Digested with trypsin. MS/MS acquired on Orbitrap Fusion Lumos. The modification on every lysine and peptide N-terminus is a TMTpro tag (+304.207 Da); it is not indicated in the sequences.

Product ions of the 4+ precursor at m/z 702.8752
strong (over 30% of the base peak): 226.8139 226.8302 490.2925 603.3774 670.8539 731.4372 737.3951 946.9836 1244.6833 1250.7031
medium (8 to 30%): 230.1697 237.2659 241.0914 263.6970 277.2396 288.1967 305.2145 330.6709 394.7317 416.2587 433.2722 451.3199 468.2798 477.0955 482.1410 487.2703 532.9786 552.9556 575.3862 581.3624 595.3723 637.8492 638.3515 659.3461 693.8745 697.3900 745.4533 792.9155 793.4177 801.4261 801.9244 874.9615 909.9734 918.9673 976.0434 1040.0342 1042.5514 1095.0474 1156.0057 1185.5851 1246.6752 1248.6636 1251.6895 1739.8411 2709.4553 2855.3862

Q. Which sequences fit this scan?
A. QGIQGQGSFQAQWQESHKR, very strong

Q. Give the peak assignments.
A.
603.3774  b(3)
490.2925  b(2)
737.3951  y(9)^2
946.9836  y(13)^2
731.4372  b(4)
638.3515  y(7)^2+i
801.9244  y(10)^2+i
575.3862  a(3)
874.9615  y(11)^2
801.4261  y(10)^2
433.2722  b(1)
637.8492  y(7)^2
793.4177  y(10)-17^2+i
305.2145  tag ion
792.9155  y(10)-17^2
416.2587  y(4)^2
1095.0474  y(16)-17^2
1042.5514  b(8)-18